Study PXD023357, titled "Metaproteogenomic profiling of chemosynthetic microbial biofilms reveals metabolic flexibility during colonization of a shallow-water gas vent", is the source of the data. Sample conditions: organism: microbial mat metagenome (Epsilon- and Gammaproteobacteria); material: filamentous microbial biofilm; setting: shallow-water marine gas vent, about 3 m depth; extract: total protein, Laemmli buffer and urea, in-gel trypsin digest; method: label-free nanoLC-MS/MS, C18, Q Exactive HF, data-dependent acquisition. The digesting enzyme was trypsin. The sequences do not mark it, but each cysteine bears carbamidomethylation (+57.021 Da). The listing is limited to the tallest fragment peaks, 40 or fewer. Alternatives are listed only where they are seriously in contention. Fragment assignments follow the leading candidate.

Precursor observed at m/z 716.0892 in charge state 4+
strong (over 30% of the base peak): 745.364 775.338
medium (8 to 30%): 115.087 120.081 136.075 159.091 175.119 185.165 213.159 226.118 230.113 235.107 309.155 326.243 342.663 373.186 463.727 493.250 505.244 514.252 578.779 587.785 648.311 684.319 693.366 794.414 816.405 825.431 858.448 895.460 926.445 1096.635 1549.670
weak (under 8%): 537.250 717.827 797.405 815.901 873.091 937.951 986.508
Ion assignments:
* 175.119 = y1 +R
* 648.311 = y6
* 745.364 = y7 +P
* 373.186 = y7^2
* 858.448 = y8 +L
* 986.508 = y9 +Q
* 537.250 = b5
* 684.319 = b6 +F
* 342.663 = b6^2
* 717.827 = b12^2
* 1549.670 = b13 +D
* 775.338 = b13^2
* 226.118 = int PQ
* 230.113 = int QT
* 120.081 = immonium F
Candidate: ARS[Formyl]GHFMETFIEDPQTQLPGTSMPR
Chance of being right: 35%
Precursor neutral mass: 2860.328 Da